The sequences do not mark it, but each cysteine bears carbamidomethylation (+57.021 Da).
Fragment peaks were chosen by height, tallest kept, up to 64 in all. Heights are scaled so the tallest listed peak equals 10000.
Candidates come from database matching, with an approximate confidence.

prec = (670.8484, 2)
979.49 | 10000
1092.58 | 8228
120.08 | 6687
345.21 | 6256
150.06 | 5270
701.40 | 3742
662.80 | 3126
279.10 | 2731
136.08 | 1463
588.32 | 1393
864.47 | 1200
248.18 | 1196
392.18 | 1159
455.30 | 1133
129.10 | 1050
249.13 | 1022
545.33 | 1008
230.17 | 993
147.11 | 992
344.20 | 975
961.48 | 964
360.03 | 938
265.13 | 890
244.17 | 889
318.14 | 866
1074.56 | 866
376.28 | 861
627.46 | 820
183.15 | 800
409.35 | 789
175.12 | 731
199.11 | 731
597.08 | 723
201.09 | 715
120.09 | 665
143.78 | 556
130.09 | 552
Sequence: KNTPFLYDLVM
Estimated confidence: very strong
PTMs: none
Error: -1.8 ppm
Bond coverage: 7 of 10
Observed mass: 1339.682 Da
Termini: one end was not made by the enzyme
Labelled peaks: y1 = 150.06 | y2 = 249.13 | b3 = 344.20 | b5 = 588.32 | b6 = 701.40 | b7 = 864.47 | b8 = 979.49 | b9 = 1092.58 | b8-H2O = 961.48 | b9-H2O = 1074.56 | int(TP) = 199.11 | int(YD) = 279.10 | int(LYD) = 392.18 | F immonium = 120.08 | Y immonium = 136.08

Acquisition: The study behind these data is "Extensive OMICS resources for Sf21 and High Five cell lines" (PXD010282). Species in the dataset: Spodoptera frugiperda and Trichoplusia ni. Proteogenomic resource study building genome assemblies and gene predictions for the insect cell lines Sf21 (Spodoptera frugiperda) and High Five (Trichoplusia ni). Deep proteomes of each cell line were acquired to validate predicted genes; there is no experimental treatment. Sample conditions: strain: High Five; material: cells; extract: tryptic peptides, high pH reversed-phase prefractionated; method: MaxQuant Andromeda peak list, HCD FTMS. The peptides result from digestion with trypsin. The peak lists were processed by MaxQuant, which moves fragments of known charge to their 1+ m/z.